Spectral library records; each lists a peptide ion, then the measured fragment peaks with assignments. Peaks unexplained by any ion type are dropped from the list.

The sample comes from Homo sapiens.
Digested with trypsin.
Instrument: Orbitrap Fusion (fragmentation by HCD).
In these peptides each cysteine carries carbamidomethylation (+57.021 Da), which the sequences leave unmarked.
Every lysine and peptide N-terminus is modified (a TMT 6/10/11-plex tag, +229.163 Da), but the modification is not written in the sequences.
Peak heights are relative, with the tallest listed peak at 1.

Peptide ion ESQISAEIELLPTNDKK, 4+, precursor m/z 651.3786
159.076|0.04 internal-SA; 173.091|0.02 internal-AE-CO; 199.109|0.02 internal-PT; 201.087|0.05 internal-AE; 215.139|0.11 internal-EI-CO; 225.122|0.03 internal-EI-H2O; 230.170|0.21 cleaved tag; 243.134|0.14 internal-EI; 245.181|0.02 y2³⁺; 288.118|0.05 internal-SAE;
356.217|0.02 internal-IEL; 359.214|0.04 b1; 367.270|0.19 y2²⁺; 376.275|0.35 y1; 387.573|0.03 y6³⁺; 446.242|0.04 b2; 481.803|0.06 y4²⁺; 532.328|0.12 y5²⁺; 546.304|0.02 a3; 556.292|0.02 b3-H2O;
571.848|0.04 y6-H2O²⁺; 574.302|0.26 b3; 580.854|1.00 y6²⁺; 637.395|0.17 y7²⁺; 687.388|0.17 b4; 693.940|0.07 y8²⁺; 733.538|0.03 y2; 749.448|0.03 y9-H2O²⁺; 756.408|0.10 b5-H2O; 758.457|0.09 y9²⁺;
774.414|0.12 b5; 815.011|0.02 y10²⁺; 827.447|0.04 b6-H2O; 845.456|0.15 b6; 906.529|0.02 y12-NH3²⁺; 946.501|0.05 a7; 956.488|0.02 b7-H2O; 974.496|0.41 b7; 1063.648|0.03 y5; 1087.574|0.05 b8;
1160.706|0.09 y6; 1216.631|0.09 b9
Est. probability: 99%

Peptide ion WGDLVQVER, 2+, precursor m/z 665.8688
158.092|0.13 y1-NH3; 175.118|0.74 y1; 230.169|1.00 cleaved tag; 287.132|0.04 y2-NH3; 304.163|0.08 y2; 386.206|0.04 y3-NH3; 388.255|0.09 a1; 403.232|0.04 y3; 416.250|0.09 b1; 588.296|0.53 b3;
630.366|0.08 y5; 701.378|0.53 b4; 743.437|0.55 y6; 800.450|0.33 b5; 858.461|0.10 y7; 915.483|0.28 y8; 928.514|0.24 b6
Est. probability: 99%

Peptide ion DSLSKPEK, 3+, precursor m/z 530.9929
230.169|1.00 cleaved tag; 345.197|0.12 b1; 376.276|0.28 y1; 432.225|0.10 b2; 480.319|0.05 y4²⁺; 495.304|0.13 b5²⁺; 523.834|0.05 y5²⁺; 524.992|0.06 parent-H2O³⁺; 545.317|0.06 b3; 580.373|0.03 y6²⁺;
602.368|0.44 y3; 608.357|0.03 b7²⁺; 623.888|0.22 y7²⁺; 632.344|0.08 b4
Est. probability: 99%